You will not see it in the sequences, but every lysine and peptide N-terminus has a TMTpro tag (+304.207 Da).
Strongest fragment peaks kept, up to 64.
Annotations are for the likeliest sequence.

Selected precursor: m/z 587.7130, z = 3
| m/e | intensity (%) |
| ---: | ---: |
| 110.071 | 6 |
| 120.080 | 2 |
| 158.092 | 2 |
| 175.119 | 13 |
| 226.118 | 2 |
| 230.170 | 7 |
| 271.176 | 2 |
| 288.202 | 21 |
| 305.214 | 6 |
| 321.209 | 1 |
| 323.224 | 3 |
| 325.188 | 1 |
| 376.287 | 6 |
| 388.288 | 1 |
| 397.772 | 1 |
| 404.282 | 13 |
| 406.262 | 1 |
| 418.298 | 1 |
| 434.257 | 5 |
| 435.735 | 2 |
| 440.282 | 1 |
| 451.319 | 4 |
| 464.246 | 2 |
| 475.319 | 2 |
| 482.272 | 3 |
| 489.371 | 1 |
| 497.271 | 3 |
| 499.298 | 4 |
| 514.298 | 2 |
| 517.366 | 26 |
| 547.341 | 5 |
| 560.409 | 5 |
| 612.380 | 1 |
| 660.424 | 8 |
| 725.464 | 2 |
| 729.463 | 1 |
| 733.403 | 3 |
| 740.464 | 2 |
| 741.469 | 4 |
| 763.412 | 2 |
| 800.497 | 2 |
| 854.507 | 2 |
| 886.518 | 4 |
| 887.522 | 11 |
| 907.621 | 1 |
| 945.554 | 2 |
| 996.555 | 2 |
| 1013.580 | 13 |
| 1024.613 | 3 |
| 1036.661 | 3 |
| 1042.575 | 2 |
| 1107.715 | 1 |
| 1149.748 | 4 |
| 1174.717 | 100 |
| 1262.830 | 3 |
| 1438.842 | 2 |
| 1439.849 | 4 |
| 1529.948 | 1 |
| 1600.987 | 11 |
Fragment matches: y1 +R (175.12), y4 +PQV (499.30), y5 +I (612.38), y6 +L (725.46), y7 +E (854.51), y9 +GI (1024.61), b2++ +KG (397.77), b3 +I (907.62), b4 +E (1036.66), b5 +L (1149.75), b6 +I (1262.83), y1-NH3 (158.09), y4-NH3 (482.27), cleaved tag (305.21)
Best candidate: KGIELIPQVR
Probability: 90%
Modified residues: only the fixed ones; Elemental formula: C68[13C]14H143N17[15N]4O20; Precursor mass error: +0.1 ppm; Share of listed intensity explained: 14%; Bonds covered: 7 of 9; Protein match: 1-phosphatidylinositol 4,5-bisphosphate phosphodiesterase (Plcb4, Q91UZ1); Species: Mus musculus; Measured neutral mass: 1760.117 Da; Order not shown by the fragments: P7-V9

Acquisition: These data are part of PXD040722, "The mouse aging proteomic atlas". Species: Mus musculus. Sample conditions: strain: C57BL/6J; genotype: wild type; mixed in run: ages 6, 15, 24 and 30 months. Protease for the digest: trypsin. Instrument for these spectra: Orbitrap Fusion Lumos.